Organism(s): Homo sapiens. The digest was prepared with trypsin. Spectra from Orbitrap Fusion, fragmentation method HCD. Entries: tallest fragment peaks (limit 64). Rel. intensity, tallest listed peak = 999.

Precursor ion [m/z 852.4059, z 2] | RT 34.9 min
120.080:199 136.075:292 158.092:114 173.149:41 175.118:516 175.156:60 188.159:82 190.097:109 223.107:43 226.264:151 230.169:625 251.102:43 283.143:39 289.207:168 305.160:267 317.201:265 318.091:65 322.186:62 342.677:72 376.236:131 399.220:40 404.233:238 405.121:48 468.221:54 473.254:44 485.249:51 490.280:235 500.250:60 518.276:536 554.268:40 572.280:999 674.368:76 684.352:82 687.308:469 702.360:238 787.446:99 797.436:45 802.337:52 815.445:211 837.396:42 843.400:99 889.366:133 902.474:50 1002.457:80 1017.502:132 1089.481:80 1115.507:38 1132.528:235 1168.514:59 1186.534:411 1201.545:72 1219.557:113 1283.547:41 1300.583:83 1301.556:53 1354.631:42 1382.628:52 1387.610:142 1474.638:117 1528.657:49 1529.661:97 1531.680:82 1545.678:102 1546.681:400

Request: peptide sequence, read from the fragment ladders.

The precursor is at m/z 852.4059, its charge is 2+, and its neutral mass is 1702.797 Da.

Stepping through the y ions from the C-terminus, beginning from water plus a proton (19.018):
y1 175.118: +156.100 = R
y2 322.186: +147.068 = F
y3 485.249: +163.063 = Y
y4 572.280: +87.031 = S
y5 687.308: +115.028 = D
y6 802.337: +115.029 = D
y7 889.366: +87.029 = S
y8 1002.457: +113.091 = L/I
y9 1089.481: +87.024 = S
y10 1186.534: +97.053 = P
y11 1300.583: +114.049 = N
y12 1387.610: +87.027 = S
Beyond the last y ion, up to the whole peptide (MH+): 316.19 = S with the terminal +229.16

Reading from the N-terminal end, the b series starts at a proton (1.007):
b1 317.201: +316.194 = S with the terminal +229.16
b2 404.233: +87.032 = S
b3 518.276: +114.043 = N
b5 702.360: +184.084 = perhaps P + S (order unknown)
b6 815.445: +113.085 = L/I
b7 902.474: +87.029 = S
b8 1017.502: +115.028 = D
b9 1132.528: +115.026 = D
b10 1219.557: +87.029 = S
b11 1382.628: +163.071 = Y
Gap from the last b ion to MH+ - H2O: 303.17 = perhaps F + R (order unknown)

The spectrum matches [+229.1629]-SSNPSISDDSYFR, whose calculated mass is 1702.800 Da. The ladders do not distinguish L from I.

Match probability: 99%
Explained peaks:
572.280,y4
230.169,cleaved tag
518.276,b3
175.118,y1
687.308,y5
1186.534,y10
136.075,Imm-Y
305.160,y2-17
317.201,b1
404.233,b2
702.360,b5
1132.528,b9
490.280,a3
815.445,b6
120.080,Imm-F
289.207,a1
1387.610,y12
889.366,y7
1017.502,b8
376.236,a2
158.092,y1-17
1219.557,b10
843.400,prec-18(2+)
787.446,a6
1300.583,y11
684.352,b5-18
1002.457,y8
1089.481,y9
674.368,a5
1201.545,b10-18
318.091,int SDD
322.186,y2
1168.514,y10-18
468.221,y3-17
1382.628,b11
802.337,y6
485.249,y3
902.474,b7
405.121,int SDDS
797.436,b6-18
251.102,int SY
223.107,int SY-28
1354.631,a11
1283.547,y11-17
554.268,y4-18
1115.507,b9-17